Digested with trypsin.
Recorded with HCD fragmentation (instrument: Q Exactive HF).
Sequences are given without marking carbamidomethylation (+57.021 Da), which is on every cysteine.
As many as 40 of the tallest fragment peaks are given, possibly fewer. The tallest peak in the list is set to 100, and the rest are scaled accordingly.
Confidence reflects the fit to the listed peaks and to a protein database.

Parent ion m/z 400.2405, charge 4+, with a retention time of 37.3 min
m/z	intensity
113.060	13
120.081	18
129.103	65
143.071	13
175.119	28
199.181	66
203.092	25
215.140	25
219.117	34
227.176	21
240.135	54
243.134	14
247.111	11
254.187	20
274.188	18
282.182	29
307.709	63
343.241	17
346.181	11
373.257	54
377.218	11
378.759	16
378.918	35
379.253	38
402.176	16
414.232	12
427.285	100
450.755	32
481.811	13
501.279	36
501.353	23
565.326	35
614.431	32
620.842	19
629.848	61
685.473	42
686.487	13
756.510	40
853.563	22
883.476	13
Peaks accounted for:
175.12 y1
307.71 y5²⁺
450.76 y9²⁺
501.28 y10²⁺
565.33 y11²⁺
377.22 y11³⁺
629.85 y12²⁺
227.18 b2
883.48 y9-NH3
620.84 y12-H2O²⁺
199.18 a2
215.14 internal-IE-CO
243.13 internal-IE
Top candidate: ILIEKTGGGDGLRLR
Confidence: 0.99
PTMs: none
Monoisotopic mass: 1596.9311 Da
Error: +1.1 ppm
Matched intensity: 35%
Bonds covered: 7 of 14
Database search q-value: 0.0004
Precursor neutral mass: 1596.933 Da
Order not shown by the fragments: G7-D10, G11-L14
Probably mixed in: M[Oxidation]VVPAALKVVR [z=3] - b2 247.11, y2 274.19, b3 346.18, y3 373.26, y4 501.35, y6 685.47, y7 756.51, y8 853.56